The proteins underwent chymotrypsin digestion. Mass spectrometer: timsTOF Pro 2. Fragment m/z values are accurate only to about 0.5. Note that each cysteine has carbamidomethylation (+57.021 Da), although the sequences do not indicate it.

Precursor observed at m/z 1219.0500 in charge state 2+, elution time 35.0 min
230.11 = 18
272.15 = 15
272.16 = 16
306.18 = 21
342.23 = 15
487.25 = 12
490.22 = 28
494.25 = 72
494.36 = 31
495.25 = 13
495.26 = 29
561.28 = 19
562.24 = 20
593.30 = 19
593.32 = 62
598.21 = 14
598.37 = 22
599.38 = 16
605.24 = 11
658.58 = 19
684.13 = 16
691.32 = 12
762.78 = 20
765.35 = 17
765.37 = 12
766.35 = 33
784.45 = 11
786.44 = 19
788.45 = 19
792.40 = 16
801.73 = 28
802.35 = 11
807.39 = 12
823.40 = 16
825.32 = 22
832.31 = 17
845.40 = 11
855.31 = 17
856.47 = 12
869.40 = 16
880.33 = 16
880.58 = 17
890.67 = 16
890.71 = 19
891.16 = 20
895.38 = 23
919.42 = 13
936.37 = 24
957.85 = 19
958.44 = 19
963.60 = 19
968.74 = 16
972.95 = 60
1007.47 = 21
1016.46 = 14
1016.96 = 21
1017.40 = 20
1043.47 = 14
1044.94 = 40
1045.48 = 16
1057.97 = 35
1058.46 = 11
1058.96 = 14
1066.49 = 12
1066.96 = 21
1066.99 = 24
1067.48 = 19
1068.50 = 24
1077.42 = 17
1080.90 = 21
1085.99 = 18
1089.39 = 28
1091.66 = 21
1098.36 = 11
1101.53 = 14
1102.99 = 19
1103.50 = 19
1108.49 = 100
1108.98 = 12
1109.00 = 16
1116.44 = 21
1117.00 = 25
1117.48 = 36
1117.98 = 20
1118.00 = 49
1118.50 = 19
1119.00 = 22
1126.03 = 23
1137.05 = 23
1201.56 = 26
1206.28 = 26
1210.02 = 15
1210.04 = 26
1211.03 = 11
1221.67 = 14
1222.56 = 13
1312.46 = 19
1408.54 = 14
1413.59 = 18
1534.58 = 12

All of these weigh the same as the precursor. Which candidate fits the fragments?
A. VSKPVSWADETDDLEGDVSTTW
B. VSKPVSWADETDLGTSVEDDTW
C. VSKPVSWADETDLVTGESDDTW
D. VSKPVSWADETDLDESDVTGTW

Pick A, VSKPVSWADETDDLEGDVSTTW.

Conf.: 0.99
Peak labels:
mz,ion
306.18,y(2)
494.25,y(4)
593.32,y(5)
598.37,b(6)
765.35,y(7)
766.35,b(7)-H2O
784.45,b(7)
855.31,b(8)
856.47,b(8) iso1
1007.47,y(9)
1117.48,b(21)(2+) or y(20)-H2O(2+)
1126.03,y(20)(2+)
1210.04,prec-H2O(2+)
1413.59,b(13)-NH3